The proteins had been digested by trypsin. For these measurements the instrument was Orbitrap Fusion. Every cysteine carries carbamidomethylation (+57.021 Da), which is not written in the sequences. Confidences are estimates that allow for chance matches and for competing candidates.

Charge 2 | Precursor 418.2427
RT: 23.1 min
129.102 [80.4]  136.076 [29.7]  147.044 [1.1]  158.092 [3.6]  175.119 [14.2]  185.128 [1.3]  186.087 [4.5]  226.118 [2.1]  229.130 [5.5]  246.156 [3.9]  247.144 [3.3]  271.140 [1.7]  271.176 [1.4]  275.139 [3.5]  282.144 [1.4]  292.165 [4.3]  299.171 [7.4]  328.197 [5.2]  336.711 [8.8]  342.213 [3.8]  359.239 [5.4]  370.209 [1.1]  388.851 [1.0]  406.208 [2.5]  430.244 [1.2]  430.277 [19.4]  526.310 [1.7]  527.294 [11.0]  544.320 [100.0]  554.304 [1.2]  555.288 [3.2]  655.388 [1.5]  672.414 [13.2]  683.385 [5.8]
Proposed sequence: YKNALAR
Certainty: 99%
Modifications: none
Molecular formula: C37H62N12O10
Theoretical neutral mass: 834.4712 Da
Share of listed intensity explained: 70%
Cleavages seen: 6 of 6
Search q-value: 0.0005
Neutral mass: 834.471 Da
Stretches of unproven order: none
Labelled peaks: 136.076 is immonium Y, 158.092 is y1-NH3, 175.119 is y1, 185.128 is internal AL, 186.087 is internal NA, 229.130 is y2-NH3, 246.156 is y2, 275.139 is b2-NH3, 292.165 is b2, 299.171 is internal NAL, 328.197 is y6-NH3²⁺, 336.711 is y6²⁺, 342.213 is y3-NH3, 359.239 is y3, 370.209 is internal NALA, 406.208 is b3, 430.277 is y4, 527.294 is y5-NH3, 544.320 is y5, 655.388 is y6-NH3, 672.414 is y6